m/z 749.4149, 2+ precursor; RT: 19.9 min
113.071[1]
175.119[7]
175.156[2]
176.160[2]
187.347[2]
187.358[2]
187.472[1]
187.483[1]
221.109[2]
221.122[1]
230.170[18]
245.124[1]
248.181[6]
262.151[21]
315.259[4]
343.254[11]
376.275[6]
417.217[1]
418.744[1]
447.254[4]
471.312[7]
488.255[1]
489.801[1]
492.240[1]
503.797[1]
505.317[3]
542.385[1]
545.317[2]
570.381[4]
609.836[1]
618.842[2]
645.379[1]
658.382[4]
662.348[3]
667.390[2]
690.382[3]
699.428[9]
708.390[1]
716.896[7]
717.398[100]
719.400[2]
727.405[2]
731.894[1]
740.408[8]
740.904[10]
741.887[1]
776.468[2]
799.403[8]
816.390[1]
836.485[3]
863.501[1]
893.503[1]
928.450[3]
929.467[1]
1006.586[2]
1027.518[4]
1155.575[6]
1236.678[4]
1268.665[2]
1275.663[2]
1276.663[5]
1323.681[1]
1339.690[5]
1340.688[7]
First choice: (+229.16)-LQVEHGITESR
Match probability: 99%
Next best: n/a
Mods: a TMT 6/10/11-plex tag on the N-terminus
Molecular formula: C61[13C]4H109N18[15N]O21
Calculated mass: 1496.8150 Da
Explained intensity: 44%
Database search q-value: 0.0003
Stretches of unproven order: T8-E9
Labelled peaks: 175.119 [y1], 230.170 [tag ion], 245.124 [y2-NH3], 262.151 [y2], 315.259 [a1], 343.254 [b1], 418.744 [b5++], 447.254 [b6++], 471.312 [b2], 492.240 [y4], 503.797 [b7++], 542.385 [a3], 545.317 [b8-H2O++], 570.381 [b3], 609.836 [b9-H2O++], 618.842 [b9++], 662.348 [y6], 699.428 [b4], 740.408 [parent-H2O++], 740.904 [parent-NH3++], 799.403 [y7], 836.485 [b5], 893.503 [b6], 928.450 [y8], 1006.586 [b7], 1027.518 [y9], 1155.575 [y10], 1236.678 [b9]

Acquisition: Sample organism: Oceanidesulfovibrio marinus. Experimental condition: run type: fraction series; strain: CS1; material: cells. Protease: trypsin. MS/MS on Q Exactive Plus, fragmentation by HCD.